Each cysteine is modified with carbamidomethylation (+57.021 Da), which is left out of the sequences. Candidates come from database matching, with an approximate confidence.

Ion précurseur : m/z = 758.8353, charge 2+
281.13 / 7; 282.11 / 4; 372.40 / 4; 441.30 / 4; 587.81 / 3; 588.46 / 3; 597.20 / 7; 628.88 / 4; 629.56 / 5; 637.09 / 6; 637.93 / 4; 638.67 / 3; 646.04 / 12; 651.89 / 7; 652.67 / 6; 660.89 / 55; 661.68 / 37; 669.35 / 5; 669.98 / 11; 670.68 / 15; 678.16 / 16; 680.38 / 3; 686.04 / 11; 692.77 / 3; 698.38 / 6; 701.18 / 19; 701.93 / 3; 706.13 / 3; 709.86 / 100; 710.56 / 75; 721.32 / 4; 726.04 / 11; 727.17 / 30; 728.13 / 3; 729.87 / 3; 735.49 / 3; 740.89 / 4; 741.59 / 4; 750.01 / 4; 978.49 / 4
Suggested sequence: SRKS[Phospho]S[Phospho]LSFM[Oxidation]GIK (50%); else S[Phospho]RKSS[Phospho]LSFM[Oxidation]GIK (40%)
Too few site-determining ions to place the modification firmly.
Precursor neutral mass: 1515.656 Da
Identified fragments (top candidate):
ion	m/z
b3	372.40
b4-H3PO4	441.30
y10-H3PO4²⁺	588.46
a5	678.16
y6-H2O	680.38
b11²⁺	686.04
y6	698.38
b5	706.13
precursor-H3PO4²⁺	709.86
b6-H3PO4	721.32
precursor-H2O²⁺	750.01
y8	978.49

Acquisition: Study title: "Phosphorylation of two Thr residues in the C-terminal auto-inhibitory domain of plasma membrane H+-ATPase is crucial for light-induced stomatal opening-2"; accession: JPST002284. The analysed material came from Arabidopsis thaliana. Phosphoproteome analysis of Arabidopsis guard cell protoplasts from wild type and phot1-5 phot2-1 mutant, kept under red light with or without a blue light pulse. The aim is to find which H+-ATPase sites are phosphorylated in response to blue light in a phototropin-dependent way. Sample conditions: material: guard cell protoplasts; extract: phosphopeptide enrichment (HAMMOC titania). Proteins were subjected to digestion with trypsin. Tandem mass spectra were obtained on LTQ Orbitrap. Fragment m/z values are accurate only to about 0.5.